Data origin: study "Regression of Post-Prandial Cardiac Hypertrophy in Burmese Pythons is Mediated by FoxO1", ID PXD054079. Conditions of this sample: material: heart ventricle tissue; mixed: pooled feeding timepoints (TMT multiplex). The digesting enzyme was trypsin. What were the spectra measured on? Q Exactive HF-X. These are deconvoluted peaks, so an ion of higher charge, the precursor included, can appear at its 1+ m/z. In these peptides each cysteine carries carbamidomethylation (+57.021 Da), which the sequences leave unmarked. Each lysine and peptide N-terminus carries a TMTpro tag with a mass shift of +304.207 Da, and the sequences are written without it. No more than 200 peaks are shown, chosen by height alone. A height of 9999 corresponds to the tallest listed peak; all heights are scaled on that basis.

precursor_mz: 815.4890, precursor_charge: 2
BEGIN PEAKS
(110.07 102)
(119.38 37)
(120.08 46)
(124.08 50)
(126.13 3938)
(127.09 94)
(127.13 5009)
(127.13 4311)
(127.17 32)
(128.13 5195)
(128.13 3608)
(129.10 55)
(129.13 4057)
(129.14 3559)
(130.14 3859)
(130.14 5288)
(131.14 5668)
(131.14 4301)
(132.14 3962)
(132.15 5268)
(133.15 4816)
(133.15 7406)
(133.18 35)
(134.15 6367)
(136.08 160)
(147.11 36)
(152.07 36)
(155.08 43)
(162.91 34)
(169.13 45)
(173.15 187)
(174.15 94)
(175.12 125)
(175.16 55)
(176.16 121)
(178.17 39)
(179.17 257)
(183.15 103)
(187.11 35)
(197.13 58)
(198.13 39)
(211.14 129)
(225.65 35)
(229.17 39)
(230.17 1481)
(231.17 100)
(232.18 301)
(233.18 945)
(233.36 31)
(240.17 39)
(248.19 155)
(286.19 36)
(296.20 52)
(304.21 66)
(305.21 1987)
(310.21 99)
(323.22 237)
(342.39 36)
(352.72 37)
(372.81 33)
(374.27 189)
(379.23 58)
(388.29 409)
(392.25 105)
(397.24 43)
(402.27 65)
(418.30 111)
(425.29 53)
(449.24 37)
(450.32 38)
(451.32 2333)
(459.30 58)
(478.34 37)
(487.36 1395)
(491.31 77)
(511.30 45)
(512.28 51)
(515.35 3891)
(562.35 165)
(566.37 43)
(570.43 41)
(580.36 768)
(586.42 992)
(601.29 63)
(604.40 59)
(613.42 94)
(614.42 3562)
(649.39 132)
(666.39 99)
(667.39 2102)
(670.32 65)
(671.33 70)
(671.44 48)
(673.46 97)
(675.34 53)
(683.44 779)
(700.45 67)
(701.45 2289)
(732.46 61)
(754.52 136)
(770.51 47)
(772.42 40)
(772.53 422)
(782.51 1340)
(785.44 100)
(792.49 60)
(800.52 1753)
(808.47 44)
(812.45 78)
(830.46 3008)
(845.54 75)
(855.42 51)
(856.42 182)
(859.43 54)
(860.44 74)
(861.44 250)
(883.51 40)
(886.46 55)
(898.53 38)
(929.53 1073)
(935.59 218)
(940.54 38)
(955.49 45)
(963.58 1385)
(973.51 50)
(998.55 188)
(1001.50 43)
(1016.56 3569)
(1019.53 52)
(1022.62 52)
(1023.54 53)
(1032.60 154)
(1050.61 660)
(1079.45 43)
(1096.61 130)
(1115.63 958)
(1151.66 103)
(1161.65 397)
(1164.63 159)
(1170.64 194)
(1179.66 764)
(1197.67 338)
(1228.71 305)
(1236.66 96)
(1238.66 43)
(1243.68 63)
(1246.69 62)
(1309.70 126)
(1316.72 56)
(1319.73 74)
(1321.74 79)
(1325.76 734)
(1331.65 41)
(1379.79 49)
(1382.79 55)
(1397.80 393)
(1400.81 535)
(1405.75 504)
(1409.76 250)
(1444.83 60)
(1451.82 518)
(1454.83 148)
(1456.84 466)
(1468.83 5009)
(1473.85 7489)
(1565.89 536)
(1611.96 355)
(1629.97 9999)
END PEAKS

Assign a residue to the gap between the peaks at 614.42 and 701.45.
The residue mass of serine (S) is 87.03, which matches the gap of 87.03.

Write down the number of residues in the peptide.
The peptide has 9 residues.

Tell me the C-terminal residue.
Lysine, symbol K.

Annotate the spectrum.
451.32 y1, 580.36 y2, 667.39 y3, 830.46 y4, 929.53 y5, 1016.56 y6, 1115.63 y7, 1228.71 y8, 402.27 b1, 515.35 b2, 614.42 b3, 701.45 b4, 800.52 b5, 963.58 b6, 1050.61 b7, 1179.66 b8, 562.35 y2-H2O, 649.39 y3-H2O, 812.45 y4-H2O, 998.55 y6-H2O, 683.44 b4-H2O, 782.51 b5-H2O, 1032.60 b7-H2O, 1161.65 b8-H2O, 374.27 a1, 487.36 a2, 586.42 a3, 673.46 a4, 772.53 a5, 935.59 a6, 1022.62 a7, 1151.66 a8, 1629.97 p, 187.11 VS internal, 449.24 VSVY internal, 136.08 immonium Y, 305.21 whole tag, 126.13 reporter ion, 127.13 reporter ion, 127.13 reporter ion, 128.13 reporter ion, 128.13 reporter ion, 129.13 reporter ion, 129.14 reporter ion, 130.14 reporter ion, 130.14 reporter ion, 131.14 reporter ion, 131.14 reporter ion, 132.14 reporter ion, 132.15 reporter ion, 133.15 reporter ion, 133.15 reporter ion, 134.15 reporter ion

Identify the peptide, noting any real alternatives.
* PLVSVYSEK: firm, 99%

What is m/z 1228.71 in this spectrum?
m/z 1228.71 = y8; the last 8 residues (LVSVYSEK), charge 1+.

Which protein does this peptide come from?
60S ribosomal protein L4 (RPL4, A0A9F2MVS3), residues 16 to 24.